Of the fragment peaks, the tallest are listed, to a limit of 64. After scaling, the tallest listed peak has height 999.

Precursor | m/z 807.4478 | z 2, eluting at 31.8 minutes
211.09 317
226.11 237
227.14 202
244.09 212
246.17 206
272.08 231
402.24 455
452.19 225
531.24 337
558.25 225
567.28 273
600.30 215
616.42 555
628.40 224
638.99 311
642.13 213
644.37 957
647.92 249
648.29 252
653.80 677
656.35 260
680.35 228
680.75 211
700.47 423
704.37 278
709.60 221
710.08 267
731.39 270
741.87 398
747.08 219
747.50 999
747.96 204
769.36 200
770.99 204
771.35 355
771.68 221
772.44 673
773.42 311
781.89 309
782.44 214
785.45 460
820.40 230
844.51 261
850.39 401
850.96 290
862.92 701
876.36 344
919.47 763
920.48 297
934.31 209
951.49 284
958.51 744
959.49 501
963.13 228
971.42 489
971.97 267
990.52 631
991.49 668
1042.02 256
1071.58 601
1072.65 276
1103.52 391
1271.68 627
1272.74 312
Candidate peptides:
1. ADLDKLNIDSIIQR (prob. 0.90)
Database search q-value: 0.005; Taxon: Homo sapiens; Observed mass: 1612.881 Da; Order not fixed by the main ion series: A1-K5, S10-R14
Explained peaks:
y5 616.42
y6 731.39
y7 844.51
y8 958.51
y9 1071.58
b6 656.35
a3 272.08
a6 628.40
y10(2+) or b11(2+) 600.30
y8 13C 959.49
y9 13C 1072.65

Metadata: The specimen is from Homo sapiens. Recorded for this sample: strain: HEK293A; material: cells; genotype: co-transfected NTD-RRP1B and CTD-PP1g split TurboID; treatment: biotin labeling; time: 4 h biotin labeling; extract: streptavidin affinity purification, on-bead digestion. The enzyme used for digestion was trypsin. Acquired on LTQ Orbitrap with HCD. Fragment m/z values are accurate only to about 0.5.